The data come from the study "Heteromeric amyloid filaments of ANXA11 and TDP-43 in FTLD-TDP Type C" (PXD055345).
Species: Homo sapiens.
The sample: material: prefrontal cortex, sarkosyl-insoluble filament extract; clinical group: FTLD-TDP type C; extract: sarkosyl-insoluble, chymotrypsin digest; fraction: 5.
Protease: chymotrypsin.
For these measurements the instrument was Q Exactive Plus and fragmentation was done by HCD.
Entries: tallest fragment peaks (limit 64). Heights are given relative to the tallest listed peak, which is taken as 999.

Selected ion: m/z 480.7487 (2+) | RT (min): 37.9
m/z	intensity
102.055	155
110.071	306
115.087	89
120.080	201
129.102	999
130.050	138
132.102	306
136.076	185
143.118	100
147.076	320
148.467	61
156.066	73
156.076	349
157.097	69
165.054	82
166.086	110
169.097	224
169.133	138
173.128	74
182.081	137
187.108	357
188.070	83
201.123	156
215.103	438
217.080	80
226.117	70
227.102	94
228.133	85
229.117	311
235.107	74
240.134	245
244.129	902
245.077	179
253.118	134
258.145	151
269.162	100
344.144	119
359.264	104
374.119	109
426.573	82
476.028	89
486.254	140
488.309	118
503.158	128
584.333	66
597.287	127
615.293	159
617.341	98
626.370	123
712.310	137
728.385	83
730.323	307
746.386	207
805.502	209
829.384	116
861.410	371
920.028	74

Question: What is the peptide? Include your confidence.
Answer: {"VDEEEKVL": 0.99}

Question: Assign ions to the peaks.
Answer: 102.055 imm. E; 132.102 y(1); 187.108 a(2); 215.103 b(2); 344.144 b(3); 359.264 y(3); 374.119 internal-DEE; 486.254 internal-EEKV; 488.309 y(4); 503.158 internal-DEEE; 617.341 y(5); 712.310 b(6)-H2O; 728.385 y(6)-H2O; 730.323 b(6); 746.386 y(6); 829.384 b(7); 861.410 y(7)